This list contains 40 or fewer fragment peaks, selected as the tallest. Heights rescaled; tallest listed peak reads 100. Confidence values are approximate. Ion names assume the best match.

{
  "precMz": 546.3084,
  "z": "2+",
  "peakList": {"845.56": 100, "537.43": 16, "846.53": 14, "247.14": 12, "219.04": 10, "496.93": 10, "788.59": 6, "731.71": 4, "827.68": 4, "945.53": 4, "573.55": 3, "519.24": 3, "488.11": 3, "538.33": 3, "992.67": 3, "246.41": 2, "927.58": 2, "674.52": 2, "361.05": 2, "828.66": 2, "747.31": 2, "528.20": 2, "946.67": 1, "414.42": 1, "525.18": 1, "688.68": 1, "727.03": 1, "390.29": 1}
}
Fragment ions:
y8	845.56
precursor-H2O 2+	537.43
y8 iso1	846.53
b2	247.14
a2	219.04
y9 2+	496.93
y8-H2O	827.68
b9	945.53
y9	992.67
b9-H2O	927.58
y6-NH3	674.52
y8-H2O iso1	828.66
b9 iso1	946.67
Peptide call: VFGPSSLKEK
P(correct): 99%
Competing matches: -
Modifications: none
Calculated mass: 1090.6023 Da
Precursor error: -0.0 ppm
Intensity explained: 84%
Bonds covered: 3 of 9
From protein: Zinc finger protein Rlf (RLF, Q13129)

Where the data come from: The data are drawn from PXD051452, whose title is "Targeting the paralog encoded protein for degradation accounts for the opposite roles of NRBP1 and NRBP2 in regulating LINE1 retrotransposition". Species: Homo sapiens. Conditions of this sample: strain: MCF-7; material: cells; extract: immunoprecipitate, in-gel trypsin digest. The peptides result from digestion with trypsin. Fragment m/z values are accurate only to about 0.5.